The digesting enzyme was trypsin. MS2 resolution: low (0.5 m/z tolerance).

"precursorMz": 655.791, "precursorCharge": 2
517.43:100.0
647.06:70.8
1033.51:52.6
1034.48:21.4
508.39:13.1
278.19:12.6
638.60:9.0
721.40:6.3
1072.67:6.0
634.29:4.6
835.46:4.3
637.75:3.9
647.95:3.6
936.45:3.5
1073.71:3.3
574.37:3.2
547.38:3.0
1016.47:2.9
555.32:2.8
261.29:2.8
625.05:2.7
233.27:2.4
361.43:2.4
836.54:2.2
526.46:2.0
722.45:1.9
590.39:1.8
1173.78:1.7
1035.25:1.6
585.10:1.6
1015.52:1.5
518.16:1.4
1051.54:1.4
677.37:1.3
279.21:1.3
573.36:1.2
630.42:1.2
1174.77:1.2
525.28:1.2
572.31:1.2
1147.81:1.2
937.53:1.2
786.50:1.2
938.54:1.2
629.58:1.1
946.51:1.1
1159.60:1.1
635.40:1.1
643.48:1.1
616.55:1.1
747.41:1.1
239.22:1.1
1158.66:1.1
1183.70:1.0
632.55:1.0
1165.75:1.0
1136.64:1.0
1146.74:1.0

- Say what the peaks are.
  547.38 → y4
634.29 → y5
721.40 → y6
835.46 → y7
936.45 → y8
1033.51 → y9
517.43 → y9^2
574.37 → y10^2
278.19 → b2
1016.47 → y9-NH3
508.39 → y9-H2O^2
261.29 → b2-NH3
647.06 → prec-H2O^2
635.40 → y5 iso1
722.45 → y6 iso1
836.54 → y7 iso1
937.53 → y8 iso1
1034.48 → y9 iso1

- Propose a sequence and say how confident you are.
  YNPTNSSWADR
Confidence: 99%

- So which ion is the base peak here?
  m/z 517.43 represents y9^2, namely the last 9 residues (PTNSSWADR), charge 2+.